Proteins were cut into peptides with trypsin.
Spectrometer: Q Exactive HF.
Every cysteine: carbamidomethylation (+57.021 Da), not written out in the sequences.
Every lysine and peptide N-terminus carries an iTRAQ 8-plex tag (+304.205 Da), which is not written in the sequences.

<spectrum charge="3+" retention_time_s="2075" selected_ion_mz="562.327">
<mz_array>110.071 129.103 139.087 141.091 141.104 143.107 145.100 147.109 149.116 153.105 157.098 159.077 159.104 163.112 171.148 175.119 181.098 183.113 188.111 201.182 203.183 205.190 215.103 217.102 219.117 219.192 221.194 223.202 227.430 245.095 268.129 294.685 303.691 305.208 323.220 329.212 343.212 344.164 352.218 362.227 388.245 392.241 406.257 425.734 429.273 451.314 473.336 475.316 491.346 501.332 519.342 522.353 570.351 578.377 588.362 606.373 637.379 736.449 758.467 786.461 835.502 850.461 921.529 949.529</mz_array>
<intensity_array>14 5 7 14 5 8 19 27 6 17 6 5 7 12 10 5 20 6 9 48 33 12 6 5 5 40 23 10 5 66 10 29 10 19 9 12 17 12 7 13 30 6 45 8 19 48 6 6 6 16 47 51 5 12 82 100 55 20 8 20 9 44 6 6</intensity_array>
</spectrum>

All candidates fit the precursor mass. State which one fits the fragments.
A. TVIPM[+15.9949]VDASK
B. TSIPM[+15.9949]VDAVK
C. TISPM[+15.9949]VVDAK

C = TISPM[+15.9949]VVDAK. Matched fragment ions of the b and y series: 2 for A, 6 for B and 9 for C.

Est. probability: 99%
Peak identities:
451.314	y1
522.353	y2
637.379	y3
736.449	y4
406.257	b1
519.342	b2
606.373	b3
850.461	b5
949.529	b6
501.332	b2-H2O
588.362	b3-H2O
786.461	b5-CH4SO
491.346	a2
578.377	a3
921.529	a6
215.103	internal VD
217.102	internal PM[+15.9949]-CO
245.095	internal PM[+15.9949]
344.164	internal PM[+15.9949]V
305.208	cleaved tag